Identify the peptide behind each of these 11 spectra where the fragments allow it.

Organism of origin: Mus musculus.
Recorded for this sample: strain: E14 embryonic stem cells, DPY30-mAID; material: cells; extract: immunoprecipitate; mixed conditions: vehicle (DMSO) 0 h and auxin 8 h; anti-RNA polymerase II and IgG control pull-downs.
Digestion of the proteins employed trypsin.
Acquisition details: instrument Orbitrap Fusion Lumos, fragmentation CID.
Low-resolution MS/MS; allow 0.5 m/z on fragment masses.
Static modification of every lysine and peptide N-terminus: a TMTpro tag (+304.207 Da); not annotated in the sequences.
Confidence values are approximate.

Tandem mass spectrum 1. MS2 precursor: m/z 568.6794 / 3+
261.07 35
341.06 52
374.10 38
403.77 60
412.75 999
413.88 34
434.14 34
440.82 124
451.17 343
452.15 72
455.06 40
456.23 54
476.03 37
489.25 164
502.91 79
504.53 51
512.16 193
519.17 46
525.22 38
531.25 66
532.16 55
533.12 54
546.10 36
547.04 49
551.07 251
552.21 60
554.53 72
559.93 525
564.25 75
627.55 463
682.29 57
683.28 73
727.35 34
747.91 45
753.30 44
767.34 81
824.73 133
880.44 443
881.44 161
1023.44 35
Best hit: FISDIPYLK - 99%
Theoretical neutral mass: 1703.0155 Da; Cleavages seen: 5 of 8; Protein: LINE-1 type transposase domain-containing protein 1 (L1td1, Q587J6); Location: 767-775; Organism: Mus musculus; Precursor neutral mass: 1703.016 Da
What each peak is: 412.75 (y4²⁺), 627.55 (b8²⁺), 880.44 (b5), 451.17 (y1), 489.25 (b6²⁺), 881.44 (b5 13C), 440.82 (b5²⁺), 767.34 (b4), 564.25 (y2), 727.35 (y3)

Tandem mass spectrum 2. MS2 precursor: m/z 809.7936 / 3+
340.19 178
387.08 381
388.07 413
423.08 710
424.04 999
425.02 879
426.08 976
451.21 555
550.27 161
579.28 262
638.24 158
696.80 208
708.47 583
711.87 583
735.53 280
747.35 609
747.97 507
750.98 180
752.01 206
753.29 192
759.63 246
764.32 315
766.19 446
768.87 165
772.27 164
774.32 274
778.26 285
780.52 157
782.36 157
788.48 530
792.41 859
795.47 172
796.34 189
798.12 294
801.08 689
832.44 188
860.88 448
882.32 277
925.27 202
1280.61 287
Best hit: GLEDITASIAM[+15.9949]AIIEQK - 90%
Theoretical neutral mass: 2426.3588 Da; Cleavages seen: 8 of 16; Protein: Gem (Nuclear organelle) associated protein 4 (Gemin4, Q6P6L6); Location: 398-414; Organism: Mus musculus; Precursor neutral mass: 2426.359 Da
What each peak is: 747.35 (b12²⁺), 708.47 (y3), 711.87 (b11²⁺), 451.21 (y1), 747.97 (y11²⁺), 860.88 (b14²⁺), 579.28 (y2), 925.27 (b15²⁺), 832.44 (b5), 638.24 (b10²⁺)

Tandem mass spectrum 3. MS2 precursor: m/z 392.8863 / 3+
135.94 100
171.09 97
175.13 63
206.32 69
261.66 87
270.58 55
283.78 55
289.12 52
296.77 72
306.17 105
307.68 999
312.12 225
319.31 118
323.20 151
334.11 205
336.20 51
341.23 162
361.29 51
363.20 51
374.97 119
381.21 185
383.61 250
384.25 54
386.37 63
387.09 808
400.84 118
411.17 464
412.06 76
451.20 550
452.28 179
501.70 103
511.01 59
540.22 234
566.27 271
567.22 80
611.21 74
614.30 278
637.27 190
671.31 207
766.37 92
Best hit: M[+15.9949]SVQHVR - 95%
Theoretical neutral mass: 1175.6406 Da; Cleavages seen: 3 of 6; Protein: WD repeat-containing protein 90 (Wdr90, Q6ZPG2); Location: 652-658; Organism: Mus musculus; Precursor neutral mass: 1175.637 Da
What each peak is: 387.09 (precursor-H2O³⁺), 411.17 (y3), 383.61 (b4²⁺), 374.97 (b4-H2O²⁺), 501.70 (b6²⁺), 766.37 (b4), 412.06 (y3 13C), 206.32 (y3²⁺), 175.13 (y1), 363.20 (y6²⁺)

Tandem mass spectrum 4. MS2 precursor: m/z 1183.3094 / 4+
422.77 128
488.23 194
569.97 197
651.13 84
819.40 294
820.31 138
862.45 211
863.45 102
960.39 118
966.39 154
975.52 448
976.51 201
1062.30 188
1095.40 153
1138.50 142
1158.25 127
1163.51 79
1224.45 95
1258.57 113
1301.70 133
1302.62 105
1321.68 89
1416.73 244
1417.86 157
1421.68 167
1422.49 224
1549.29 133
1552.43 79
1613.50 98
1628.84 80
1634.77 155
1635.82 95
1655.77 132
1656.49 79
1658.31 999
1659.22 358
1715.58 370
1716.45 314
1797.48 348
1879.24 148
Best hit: VTANTAIYYDPNPQSTVVAEDQEWVNVYYEM[+15.9949]PDFDVAR - 90%
Theoretical neutral mass: 4729.2131 Da; Cleavages seen: 13 of 37; Protein: DNA-directed RNA polymerase II subunit RPB1 (Polr2a, P08775); Location: 1169-1206; Organism: Mus musculus; Precursor neutral mass: 4729.208 Da
What each peak is: 975.52 (b7), 1715.58 (y29²⁺), 819.40 (y7), 1416.73 (b10), 862.45 (b6), 976.51 (b7 13C), 569.97 (b8²⁺), 488.23 (b7²⁺ or b2-NH3), 1421.68 (y11), 1417.86 (b10 13C), 1634.77 (y13), 966.39 (y8), 1095.40 (y9), 1138.50 (b8), 820.31 (y7 13C), 1301.70 (b9), 1655.77 (b27²⁺), 960.39 (y15²⁺), 1258.57 (y10), 1302.62 (b9 13C), 863.45 (b6 13C), 1635.82 (y13 13C), 1552.43 (y26²⁺)

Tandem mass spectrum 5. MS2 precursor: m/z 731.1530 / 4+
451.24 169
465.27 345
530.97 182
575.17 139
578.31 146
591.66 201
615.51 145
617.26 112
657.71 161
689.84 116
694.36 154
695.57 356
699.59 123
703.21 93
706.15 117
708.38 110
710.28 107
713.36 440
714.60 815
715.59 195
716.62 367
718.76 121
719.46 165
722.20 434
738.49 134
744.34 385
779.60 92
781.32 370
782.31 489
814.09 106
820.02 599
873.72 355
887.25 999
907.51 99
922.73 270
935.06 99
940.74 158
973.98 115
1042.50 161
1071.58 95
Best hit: EFLSPSLAPYSAIAHHALPTIPER - 75% or something unlisted - 25%
Precursor neutral mass: 2920.583 Da
What each peak is: 887.25 (y16²⁺), 714.60 (y20³⁺), 713.36 (y13²⁺), 781.32 (b4 or y22³⁺), 873.72 (b22³⁺), 922.73 (y17²⁺), 694.36 (b3), 615.51 (y5 or y17³⁺), 1071.58 (y20²⁺)

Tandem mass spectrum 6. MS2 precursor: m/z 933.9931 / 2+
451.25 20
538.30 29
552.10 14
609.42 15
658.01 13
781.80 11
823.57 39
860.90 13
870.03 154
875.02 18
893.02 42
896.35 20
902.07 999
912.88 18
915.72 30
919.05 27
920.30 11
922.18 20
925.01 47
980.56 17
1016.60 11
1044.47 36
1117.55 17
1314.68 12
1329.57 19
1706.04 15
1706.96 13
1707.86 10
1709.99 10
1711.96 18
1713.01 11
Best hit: TM[+15.9949]ATM[+15.9949]GDTLASK - 90%
Theoretical neutral mass: 1865.9724 Da; Cleavages seen: 3 of 11; Protein: Protein transport protein Sec16A (Sec16a, E9QAT4); Location: 1737-1748; Organism: Mus musculus; Precursor neutral mass: 1865.972 Da
What each peak is: 925.01 (precursor-H2O²⁺), 823.57 (y5), 1044.47 (b7), 538.30 (y2), 609.42 (y3)

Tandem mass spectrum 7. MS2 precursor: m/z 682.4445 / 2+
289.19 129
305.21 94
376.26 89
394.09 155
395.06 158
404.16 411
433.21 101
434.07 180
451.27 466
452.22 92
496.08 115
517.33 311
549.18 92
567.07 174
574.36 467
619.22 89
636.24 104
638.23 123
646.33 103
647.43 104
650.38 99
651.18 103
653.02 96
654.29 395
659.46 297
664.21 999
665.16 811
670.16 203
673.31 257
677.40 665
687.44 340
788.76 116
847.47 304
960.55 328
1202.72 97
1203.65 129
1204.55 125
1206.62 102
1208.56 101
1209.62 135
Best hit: VIGIPEK - 95%
Theoretical neutral mass: 1362.8732 Da; Cleavages seen: 5 of 6; Protein: LINE-1 type transposase domain-containing protein 1 (L1td1, Q587J6); Location: 623-629; Organism: Mus musculus; Precursor neutral mass: 1362.874 Da
What each peak is: 677.40 (y3), 574.36 (b3), 451.27 (y1), 404.16 (b1), 687.44 (b4), 960.55 (y6), 517.33 (b2), 847.47 (y5), 659.46 (a4 or y3-H2O), 673.31 (precursor-H2O²⁺), 433.21 (y1-H2O), 452.22 (y1 13C), 376.26 (a1)

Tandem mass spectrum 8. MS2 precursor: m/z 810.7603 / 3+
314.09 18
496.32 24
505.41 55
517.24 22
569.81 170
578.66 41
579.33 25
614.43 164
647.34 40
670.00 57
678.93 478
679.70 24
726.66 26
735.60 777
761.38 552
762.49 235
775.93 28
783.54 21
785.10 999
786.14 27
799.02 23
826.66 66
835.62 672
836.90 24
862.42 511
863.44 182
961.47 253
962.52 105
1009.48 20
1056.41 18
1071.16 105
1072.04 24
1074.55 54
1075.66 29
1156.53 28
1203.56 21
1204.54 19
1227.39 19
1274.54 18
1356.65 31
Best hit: SIAANM[+15.9949]TFAEIVTPFNIDR - 99%
Theoretical neutral mass: 2429.2585 Da; Cleavages seen: 9 of 18; Protein: DNA-directed RNA polymerase II subunit RPB1 (Polr2a, P08775); Location: 383-401; Organism: Mus musculus; Precursor neutral mass: 2429.259 Da
What each peak is: 785.10 (b12²⁺), 735.60 (b11²⁺), 835.62 (y14²⁺ or b13²⁺), 761.38 (y6 or b5), 862.42 (y7), 678.93 (b10²⁺), 961.47 (y8), 863.44 (y7 13C), 569.81 (b8-H2O²⁺), 614.43 (b9²⁺), 1071.16 (b17²⁺), 962.52 (y8 13C), 670.00 (b10-H2O²⁺), 1074.55 (y9), 647.34 (b4), 1356.65 (b10), 1075.66 (y9 13C), 1156.53 (b8), 775.93 (b12-H2O²⁺), 517.24 (y4), 1203.56 (y10), 1009.48 (b7), 1204.54 (y10 13C), 1274.54 (y11)

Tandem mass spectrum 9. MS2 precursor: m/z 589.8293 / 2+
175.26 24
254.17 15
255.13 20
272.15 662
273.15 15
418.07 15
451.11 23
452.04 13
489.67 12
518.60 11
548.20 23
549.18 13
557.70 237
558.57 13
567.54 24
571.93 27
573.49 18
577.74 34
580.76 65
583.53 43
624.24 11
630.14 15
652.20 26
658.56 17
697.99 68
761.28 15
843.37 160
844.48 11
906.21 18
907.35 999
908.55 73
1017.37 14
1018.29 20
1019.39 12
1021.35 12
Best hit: LGGLM[+15.9949]DPR - 85% or something unlisted - 15%
Theoretical neutral mass: 1177.6450 Da; Cleavages seen: 2 of 7; Protein: DNA-directed RNA polymerase II subunit RPB1 (Polr2a, P08775); Location: 54-61; Organism: Mus musculus; Precursor neutral mass: 1177.644 Da
What each peak is: 907.35 (b6), 272.15 (y2), 908.55 (b6 13C), 580.76 (precursor-H2O²⁺), 175.26 (y1)

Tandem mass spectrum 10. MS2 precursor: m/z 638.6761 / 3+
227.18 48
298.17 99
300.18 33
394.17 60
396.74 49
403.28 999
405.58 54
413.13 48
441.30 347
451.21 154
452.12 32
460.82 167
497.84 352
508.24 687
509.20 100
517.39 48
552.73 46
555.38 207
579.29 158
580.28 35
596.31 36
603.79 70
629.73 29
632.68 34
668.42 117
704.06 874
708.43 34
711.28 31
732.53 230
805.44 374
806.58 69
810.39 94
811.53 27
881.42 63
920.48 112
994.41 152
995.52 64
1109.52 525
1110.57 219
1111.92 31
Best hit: DM[+15.9949]GSVALDPEAGK - 99%
Theoretical neutral mass: 1913.0061 Da; Cleavages seen: 9 of 12; Protein: GPN-loop GTPase 1 (Gpn1, Q8VCE2); Location: 298-310; Organism: Mus musculus; Precursor neutral mass: 1913.006 Da
What each peak is: 403.28 (y5²⁺), 704.06 (b11²⁺), 508.24 (y2), 1109.52 (b8), 805.44 (y5), 497.84 (b7²⁺), 441.30 (b6²⁺), 732.53 (b12²⁺), 1110.57 (b8 13C), 555.38 (b8²⁺), 460.82 (y6²⁺), 579.29 (y3), 451.21 (y1), 994.41 (b7), 668.42 (b10²⁺), 920.48 (y6), 509.20 (y2 13C), 810.39 (b5), 603.79 (b9²⁺), 806.58 (y5 13C), 995.52 (b7 13C), 881.42 (b6), 517.39 (y7²⁺), 552.73 (y8²⁺), 596.31 (a3), 580.28 (y3 13C), 632.68 (precursor-H2O³⁺), 708.43 (y4), 452.12 (y1 13C), 711.28 (b4), 811.53 (b5 13C)

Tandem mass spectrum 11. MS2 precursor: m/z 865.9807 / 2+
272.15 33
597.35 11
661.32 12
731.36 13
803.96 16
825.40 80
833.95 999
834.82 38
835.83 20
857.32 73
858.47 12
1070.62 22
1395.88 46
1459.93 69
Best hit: VNGRPLEM[+15.9949]IEPR - 90%
Theoretical neutral mass: 1729.9470 Da; Cleavages seen: 3 of 11; Protein: Small ribosomal subunit protein uS9 (Rps16, P14131); Location: 34-45; Organism: Mus musculus; Precursor neutral mass: 1729.947 Da
What each peak is: 1459.93 (b10), 272.15 (y2), 1070.62 (b7), 731.36 (b4), 661.32 (y5)